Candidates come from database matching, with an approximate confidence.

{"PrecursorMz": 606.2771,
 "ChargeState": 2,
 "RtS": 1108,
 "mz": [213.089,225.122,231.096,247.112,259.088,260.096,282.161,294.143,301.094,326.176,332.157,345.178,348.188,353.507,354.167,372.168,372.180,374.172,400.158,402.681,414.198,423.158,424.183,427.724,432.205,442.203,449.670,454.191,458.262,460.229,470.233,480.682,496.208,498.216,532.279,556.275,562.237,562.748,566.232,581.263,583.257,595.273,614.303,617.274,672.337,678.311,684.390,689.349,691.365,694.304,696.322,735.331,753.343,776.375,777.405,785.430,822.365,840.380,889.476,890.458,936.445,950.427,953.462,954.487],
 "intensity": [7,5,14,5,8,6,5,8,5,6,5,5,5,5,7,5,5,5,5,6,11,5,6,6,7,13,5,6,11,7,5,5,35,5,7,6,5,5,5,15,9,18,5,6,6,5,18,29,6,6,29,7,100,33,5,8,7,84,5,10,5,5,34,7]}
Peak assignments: 294.14 y2; 496.21 y4; 595.27 y5; 696.32 y6; 753.34 y7; 840.38 y8; 953.46 y9; 259.09 b2; 372.18 b3; 617.27 b6; 345.18 y3-CH4SO; 432.21 y4-CH4SO; 678.31 y6-H2O; 689.35 y7-CH4SO; 735.33 y7-H2O; 776.38 y8-CH4SO; 822.37 y8-H2O; 936.45 y9-NH3; 354.17 b3-H2O; 498.22 b5-H2O; 231.10 a2
Leading candidate: EELSGTVSDM[+15.9949]K (confidence 99%)
Molecular formula: C48H82N12O22S
Calculated mass: 1210.5387 Da
Mass error: +0.8 ppm
Bonds covered: 7 of 10
From protein: DNA-directed RNA polymerase subunit beta' (rpoC, Q9AAU1)
Protein positions: 205-215
Species: Caulobacter vibrioides

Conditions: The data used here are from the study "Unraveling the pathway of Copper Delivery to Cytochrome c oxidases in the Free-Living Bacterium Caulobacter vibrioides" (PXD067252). The sample was taken from Caulobacter vibrioides NA1000. Recorded for this sample: strain: NA1000; material: whole cells. The proteins underwent trypsin digestion. The measurements were made on timsTOF Pro.